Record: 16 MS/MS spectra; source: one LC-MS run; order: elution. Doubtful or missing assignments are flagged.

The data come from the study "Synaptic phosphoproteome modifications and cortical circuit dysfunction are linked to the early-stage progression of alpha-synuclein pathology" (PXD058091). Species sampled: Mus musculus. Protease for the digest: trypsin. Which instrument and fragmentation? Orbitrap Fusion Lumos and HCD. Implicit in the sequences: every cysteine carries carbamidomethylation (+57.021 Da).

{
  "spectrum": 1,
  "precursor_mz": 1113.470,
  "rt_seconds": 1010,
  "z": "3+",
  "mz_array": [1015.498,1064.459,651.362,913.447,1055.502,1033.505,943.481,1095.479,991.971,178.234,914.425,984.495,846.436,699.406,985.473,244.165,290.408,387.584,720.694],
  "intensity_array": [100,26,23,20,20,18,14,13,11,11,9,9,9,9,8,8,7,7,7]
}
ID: unidentified

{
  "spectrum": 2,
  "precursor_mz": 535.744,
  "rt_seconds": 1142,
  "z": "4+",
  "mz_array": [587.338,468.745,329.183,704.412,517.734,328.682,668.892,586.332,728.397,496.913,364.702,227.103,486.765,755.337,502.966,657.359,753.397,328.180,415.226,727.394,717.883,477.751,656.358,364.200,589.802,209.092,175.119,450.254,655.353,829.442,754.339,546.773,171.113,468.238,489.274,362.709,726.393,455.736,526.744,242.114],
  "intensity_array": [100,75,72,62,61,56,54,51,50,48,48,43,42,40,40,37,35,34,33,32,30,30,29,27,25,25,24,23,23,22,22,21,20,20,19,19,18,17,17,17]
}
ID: no peptide assigned

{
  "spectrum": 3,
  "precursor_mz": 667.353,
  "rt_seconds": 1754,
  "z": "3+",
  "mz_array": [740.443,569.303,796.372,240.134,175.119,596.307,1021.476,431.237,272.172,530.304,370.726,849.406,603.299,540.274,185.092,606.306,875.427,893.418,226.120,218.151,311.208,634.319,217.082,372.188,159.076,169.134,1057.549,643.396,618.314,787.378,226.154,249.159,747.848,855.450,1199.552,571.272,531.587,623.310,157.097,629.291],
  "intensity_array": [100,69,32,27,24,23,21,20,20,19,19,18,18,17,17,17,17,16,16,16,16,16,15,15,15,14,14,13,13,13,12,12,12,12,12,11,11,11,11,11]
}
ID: KVT[+79.9663]PKPASTGPDPLVQQR at M+1
P(correct): 0.65
Also possible: KVTPKPAS[+79.9663]TGPDPLVQQR at M+1 (prob. 0.10); KVTPKPAST[+79.9663]GPDPLVQQR at M+1 (prob. 0.10)
Positional isomers that this scan does not fully resolve.
Protein: Cyclin-dependent kinase 5 activator 2 (Cdk5r2, O35926)
Assignments (first sequence): 175.12 y1; 431.24 y3; 530.30 y4; 643.40 y5; 740.44 y6; 370.73 y6++; 311.21 b3-H3PO4

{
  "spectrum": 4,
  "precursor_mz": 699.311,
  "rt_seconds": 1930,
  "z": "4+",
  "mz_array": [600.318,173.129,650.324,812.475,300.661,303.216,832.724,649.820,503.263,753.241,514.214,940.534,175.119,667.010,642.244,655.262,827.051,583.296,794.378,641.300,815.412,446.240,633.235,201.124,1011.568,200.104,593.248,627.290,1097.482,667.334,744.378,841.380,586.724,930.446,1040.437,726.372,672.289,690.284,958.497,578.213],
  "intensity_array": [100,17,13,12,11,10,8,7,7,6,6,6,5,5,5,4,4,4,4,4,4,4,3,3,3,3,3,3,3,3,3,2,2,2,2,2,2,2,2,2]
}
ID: QSQTKSSRM[+15.9949]ETVSNAS[+79.9663]SSSNPSSPGR at M+1
P(correct): 0.10
Also possible: QSQTKSSRM[+15.9949]ETVSNASS[+79.9663]SSNPSSPGR at M+1 (prob. 0.10); QSQTKSSRM[+15.9949]ETVSNASSS[+79.9663]SNPSSPGR at M+1 (prob. 0.10); QSQTKSSRM[+15.9949]ETVS[+79.9663]NASSSSNPSSPGR at M+1 (prob. 0.05)
Positional isomers that this scan does not fully resolve.
Assignments (first sequence): 175.12 y1; 503.26 y5; 600.32 y6; 300.66 y6++; 1040.44 b19++; 1097.48 b20++; 200.10 y4-NH3++; 583.30 y6-NH3; 655.26 y13-H2O++; 173.13 internal TV-CO; 201.12 internal TV

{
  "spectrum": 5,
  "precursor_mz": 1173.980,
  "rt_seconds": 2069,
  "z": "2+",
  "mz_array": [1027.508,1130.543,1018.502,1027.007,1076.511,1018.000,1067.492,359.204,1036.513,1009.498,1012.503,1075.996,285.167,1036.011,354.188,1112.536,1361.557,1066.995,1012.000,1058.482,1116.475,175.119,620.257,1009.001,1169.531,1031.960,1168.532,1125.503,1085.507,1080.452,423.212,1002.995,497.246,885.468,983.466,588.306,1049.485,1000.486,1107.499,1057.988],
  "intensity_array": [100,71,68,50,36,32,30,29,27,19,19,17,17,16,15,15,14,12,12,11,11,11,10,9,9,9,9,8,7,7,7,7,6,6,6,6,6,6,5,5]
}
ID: RQS[+79.9663]S[+79.9663]VTSQSQDVASLSS[+79.9663]PSR
P(correct): 0.30
Also possible: RQS[+79.9663]SVTSQS[+79.9663]QDVASLSS[+79.9663]PSR (prob. 0.10); RQS[+79.9663]SVTS[+79.9663]QSQDVASLSS[+79.9663]PSR (prob. 0.05); RQS[+79.9663]S[+79.9663]VTSQSQDVAS[+79.9663]LSSPSR (prob. 0.05)
Positional isomers that this scan does not fully resolve.
Assignments (first sequence): 175.12 y1; 359.20 y3; 983.47 y9; 285.17 b2; 885.47 y9-H3PO4; 1000.49 y10-H3PO4; 1080.45 y10-H2O; 354.19 b3-H3PO4; 620.26 b5-H3PO4

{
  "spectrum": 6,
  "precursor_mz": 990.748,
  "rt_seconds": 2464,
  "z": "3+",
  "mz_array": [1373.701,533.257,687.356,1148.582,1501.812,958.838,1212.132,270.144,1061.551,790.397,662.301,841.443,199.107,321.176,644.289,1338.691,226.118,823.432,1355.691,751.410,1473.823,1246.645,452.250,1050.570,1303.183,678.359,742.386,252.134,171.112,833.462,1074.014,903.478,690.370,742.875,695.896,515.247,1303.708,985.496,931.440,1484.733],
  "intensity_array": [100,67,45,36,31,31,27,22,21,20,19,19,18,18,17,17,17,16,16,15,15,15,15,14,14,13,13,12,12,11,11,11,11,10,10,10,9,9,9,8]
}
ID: unidentified

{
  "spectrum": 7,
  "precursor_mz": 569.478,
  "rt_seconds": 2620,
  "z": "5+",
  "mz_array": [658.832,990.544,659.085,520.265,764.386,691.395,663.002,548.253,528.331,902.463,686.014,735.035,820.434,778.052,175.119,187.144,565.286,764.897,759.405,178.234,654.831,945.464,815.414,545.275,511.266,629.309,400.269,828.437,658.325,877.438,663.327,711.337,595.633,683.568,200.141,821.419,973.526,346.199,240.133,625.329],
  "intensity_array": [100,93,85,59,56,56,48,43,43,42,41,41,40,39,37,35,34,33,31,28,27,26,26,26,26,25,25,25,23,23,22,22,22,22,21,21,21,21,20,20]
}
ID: ITAKEFS[+79.9663]PSFQHREN[+0.9840]GLEYQRPK
P(correct): 0.85
Molecular formula: C123H188N35O41P | Theoretical neutral mass: 2842.3440 Da | Intensity explained: 34% | Protein: Junctophilin-3 (Jph3, Q9ET77)
Assignments: 400.27 y3; 528.33 y4; 691.40 y5; 346.20 y5++; 820.43 y6; 990.54 y8; 764.39 y12++; 945.46 y15++; 663.00 y16+++; 973.53 y8-NH3; 759.41 b7-H3PO4; 187.14 a2

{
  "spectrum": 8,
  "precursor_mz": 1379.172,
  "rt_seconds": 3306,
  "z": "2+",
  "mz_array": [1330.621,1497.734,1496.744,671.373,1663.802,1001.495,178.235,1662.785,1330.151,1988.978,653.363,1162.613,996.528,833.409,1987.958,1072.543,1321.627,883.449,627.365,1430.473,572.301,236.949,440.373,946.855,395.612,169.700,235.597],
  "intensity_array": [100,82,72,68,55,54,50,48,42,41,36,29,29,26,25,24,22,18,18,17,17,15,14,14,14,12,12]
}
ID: AKAAETVPDLPS[+79.9663]PPTEAPAPASNTSTR at M+1
P(correct): 0.90
Molecular formula: C114H187N32O45P | Theoretical neutral mass: 2755.3066 Da | Intensity explained: 57% | Protein: TOM1-like protein 2 (Tom1l2, Q5SRX1)
Assignments: 833.41 y8; 1001.50 y10; 1072.54 y11; 1496.74 y15; 572.30 b6; 671.37 b7; 883.45 b9; 996.53 b10; 1662.79 y17-H3PO4; 1987.96 y20-H3PO4; 653.36 b7-H2O; 1162.61 b12-H3PO4; 1663.80 y17-H3PO4 M+1; 1988.98 y20-H3PO4 M+1

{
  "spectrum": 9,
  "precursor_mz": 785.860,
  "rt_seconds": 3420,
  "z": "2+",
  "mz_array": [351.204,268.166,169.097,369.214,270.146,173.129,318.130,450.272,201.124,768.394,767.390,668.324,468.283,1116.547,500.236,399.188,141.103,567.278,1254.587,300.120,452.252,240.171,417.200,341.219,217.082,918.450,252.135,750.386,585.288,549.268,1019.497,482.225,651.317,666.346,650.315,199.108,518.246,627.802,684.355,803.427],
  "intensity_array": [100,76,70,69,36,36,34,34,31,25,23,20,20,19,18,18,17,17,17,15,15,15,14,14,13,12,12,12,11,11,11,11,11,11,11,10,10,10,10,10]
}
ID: unidentified

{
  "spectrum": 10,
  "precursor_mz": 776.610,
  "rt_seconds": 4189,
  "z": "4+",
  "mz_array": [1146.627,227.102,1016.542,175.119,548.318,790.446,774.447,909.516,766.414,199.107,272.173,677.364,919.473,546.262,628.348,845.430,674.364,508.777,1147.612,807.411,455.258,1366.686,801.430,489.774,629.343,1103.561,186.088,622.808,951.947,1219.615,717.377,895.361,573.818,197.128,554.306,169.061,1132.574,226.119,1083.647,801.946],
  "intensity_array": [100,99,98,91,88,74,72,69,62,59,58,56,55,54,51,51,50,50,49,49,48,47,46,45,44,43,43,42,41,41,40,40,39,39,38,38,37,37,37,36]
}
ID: ALQSHSS[+79.9663]PECKEEPEPLSPELEYIPR at M+1
P(correct): 0.60
Also possible: ALQS[+79.9663]HSSPECKEEPEPLSPELEYIPR at M+1 (prob. 0.15); ALQSHS[+79.9663]SPECKEEPEPLSPELEYIPR at M+1 (prob. 0.15)
Positional isomers that this scan does not fully resolve.
Protein: Probable thioesterase PNKD (Pnkd, Q69ZP3)
Assignments (first sequence): 175.12 y1; 272.17 y2; 548.32 y4; 677.36 y5; 790.45 y6; 1016.54 y8; 508.78 y8++; 1103.56 y9; 895.36 b15++

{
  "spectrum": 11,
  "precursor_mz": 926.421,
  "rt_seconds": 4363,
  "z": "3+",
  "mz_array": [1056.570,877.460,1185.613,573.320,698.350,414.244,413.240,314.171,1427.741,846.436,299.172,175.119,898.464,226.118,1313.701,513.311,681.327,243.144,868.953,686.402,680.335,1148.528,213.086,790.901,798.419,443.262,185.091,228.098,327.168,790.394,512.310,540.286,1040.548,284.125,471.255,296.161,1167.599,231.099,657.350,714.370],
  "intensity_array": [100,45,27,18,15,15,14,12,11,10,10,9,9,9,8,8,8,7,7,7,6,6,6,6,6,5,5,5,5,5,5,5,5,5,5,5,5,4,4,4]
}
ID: unidentified

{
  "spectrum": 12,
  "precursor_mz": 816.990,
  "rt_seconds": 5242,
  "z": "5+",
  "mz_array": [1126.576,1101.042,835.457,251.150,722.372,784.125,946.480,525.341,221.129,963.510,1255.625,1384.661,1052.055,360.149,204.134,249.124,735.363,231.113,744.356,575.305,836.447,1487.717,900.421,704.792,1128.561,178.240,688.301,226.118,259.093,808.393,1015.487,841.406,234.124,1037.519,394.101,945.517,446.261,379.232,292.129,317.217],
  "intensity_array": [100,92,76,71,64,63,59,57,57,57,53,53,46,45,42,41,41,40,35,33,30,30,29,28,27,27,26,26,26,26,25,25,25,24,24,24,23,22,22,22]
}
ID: IPQEPRPSPEGDPSPPPPPTPMSALVPDT[+79.9663]PPDT[+79.9663]PPALK at M+1
P(correct): 0.55
Assignments: 525.34 y5; 1015.49 y9; 704.79 y12++; 1487.72 b14; 744.36 b14++; 841.41 b16++; 1037.52 b20++; 900.42 y8-H2O; 735.36 b14-H2O++

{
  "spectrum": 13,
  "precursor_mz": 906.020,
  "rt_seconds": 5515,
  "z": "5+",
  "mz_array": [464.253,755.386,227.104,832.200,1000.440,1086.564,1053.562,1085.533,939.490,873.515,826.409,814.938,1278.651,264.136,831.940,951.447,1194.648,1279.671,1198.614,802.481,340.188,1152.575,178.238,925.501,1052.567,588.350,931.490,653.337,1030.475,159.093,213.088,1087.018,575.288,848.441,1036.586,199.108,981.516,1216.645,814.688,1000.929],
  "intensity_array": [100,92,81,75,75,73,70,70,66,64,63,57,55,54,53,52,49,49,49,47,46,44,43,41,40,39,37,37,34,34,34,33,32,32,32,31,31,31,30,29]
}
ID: ITDFGMCKENVFPGSTTRTFCGTPDY[+79.9663]IAPEIIAYQPYGK at M+1
P(correct): 0.20
Also possible: IT[+79.9663]DFGMCKENVFPGSTTRTFCGTPDYIAPEIIAYQPYGK at M+1 (prob. 0.15); ITDFGMCKENVFPGSTTRTFCGT[+79.9663]PDYIAPEIIAYQPYGK at M+1 (prob. 0.10)
Positional isomers that this scan does not fully resolve.
Assignments (first sequence): 464.25 y4; 755.39 y6; 826.41 y7; 939.49 y8; 1052.57 y9; 1278.65 y11; 575.29 y5-NH3; 340.19 internal PEI; 1053.56 y9 M+1

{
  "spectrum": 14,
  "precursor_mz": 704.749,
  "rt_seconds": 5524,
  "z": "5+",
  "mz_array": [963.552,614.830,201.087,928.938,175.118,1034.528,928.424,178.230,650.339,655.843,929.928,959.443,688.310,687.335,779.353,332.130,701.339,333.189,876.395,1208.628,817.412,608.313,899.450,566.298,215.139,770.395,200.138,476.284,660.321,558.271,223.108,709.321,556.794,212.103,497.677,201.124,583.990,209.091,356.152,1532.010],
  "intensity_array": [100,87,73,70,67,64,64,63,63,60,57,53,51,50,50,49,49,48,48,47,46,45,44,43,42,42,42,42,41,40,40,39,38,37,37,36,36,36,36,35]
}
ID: ISKFS[+79.9663]PIEEAKDVESDLASYPPPTVSSSLTSR at M+2
P(correct): 0.75
Also possible: IS[+79.9663]KFSPIEEAKDVESDLASYPPPTVSSSLTSR at M+2 (prob. 0.05)
Positional isomers that this scan does not fully resolve.
Protein: Protein bassoon (Bsn, O88737)
Assignments (first sequence): 175.12 y1; 650.34 y6; 1034.53 y10; 566.30 y11++; 614.83 y12++; 201.12 b2; 476.28 b4; 928.42 b16++

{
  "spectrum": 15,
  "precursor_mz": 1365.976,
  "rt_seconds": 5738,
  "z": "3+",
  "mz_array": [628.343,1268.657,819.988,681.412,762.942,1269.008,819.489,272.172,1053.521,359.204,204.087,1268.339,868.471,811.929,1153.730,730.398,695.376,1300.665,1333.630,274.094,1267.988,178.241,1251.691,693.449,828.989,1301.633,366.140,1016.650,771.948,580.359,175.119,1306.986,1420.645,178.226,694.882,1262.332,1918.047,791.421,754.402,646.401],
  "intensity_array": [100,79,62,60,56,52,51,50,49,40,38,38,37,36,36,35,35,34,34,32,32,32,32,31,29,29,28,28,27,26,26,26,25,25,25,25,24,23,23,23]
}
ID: RLS[+79.9663]LQLPILHHAYLPSIGGVDASCVS[+79.9663]PCVS[+79.9663]PTASPR
P(correct): 0.70
Also possible: RLS[+79.9663]LQLPILHHAYLPSIGGVDAS[+79.9663]CVSPCVS[+79.9663]PTASPR (prob. 0.10); RLS[+79.9663]LQLPILHHAYLPS[+79.9663]IGGVDASCVSPCVS[+79.9663]PTASPR (prob. 0.05)
Positional isomers that this scan does not fully resolve.
Protein: Gamma-aminobutyric acid type B receptor subunit 2 (Gabbr2, Q80T41)
Assignments (first sequence): 175.12 y1; 272.17 y2; 359.20 y3; 628.34 y6; 791.42 b6; 1251.69 b10; 694.88 b11++; 730.40 b12++; 811.93 b13++; 868.47 b14++; 1053.52 y10-H3PO4; 580.36 b5-H3PO4; 693.45 b6-H3PO4; 1016.65 b9-H3PO4; 1153.73 b10-H3PO4; 681.41 b12-H3PO4++; 762.94 b13-H3PO4++; 819.49 b14-H3PO4++; 819.99 b14-H3PO4++ M+1

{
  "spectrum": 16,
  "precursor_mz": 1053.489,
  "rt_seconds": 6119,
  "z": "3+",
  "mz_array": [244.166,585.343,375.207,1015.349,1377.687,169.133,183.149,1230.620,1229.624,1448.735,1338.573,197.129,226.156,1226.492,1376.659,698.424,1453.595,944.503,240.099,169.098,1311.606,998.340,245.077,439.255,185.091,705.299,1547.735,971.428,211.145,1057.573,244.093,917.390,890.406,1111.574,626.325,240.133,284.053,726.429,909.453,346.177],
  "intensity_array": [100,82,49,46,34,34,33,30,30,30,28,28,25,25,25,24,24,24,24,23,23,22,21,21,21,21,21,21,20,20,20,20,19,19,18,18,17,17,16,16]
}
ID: N[+0.9840]GAT[+79.9663]GPHSPDPLLDEQAFGDLMDLPIMPK at M+1
P(correct): 0.90
Molecular formula: C135H210N33O48PS2 | Theoretical neutral mass: 3156.4185 Da | Intensity explained: 58% | Protein: Cdc42 effector protein 4 (Cdc42ep4, Q9JM96)
Assignments: 244.17 y2; 375.21 y3; 585.34 y5; 698.42 y6; 944.50 y8; 1057.57 y9; 1229.62 y11; 244.09 b3; 1015.35 b10; 1338.57 b13; 1453.60 b14; 226.16 y2-H2O; 705.30 b8-H3PO4; 183.15 internal PL-CO; 185.09 internal SP; 211.15 internal PL; 245.08 internal DE; 439.26 internal DPLL; 1230.62 y11 M+1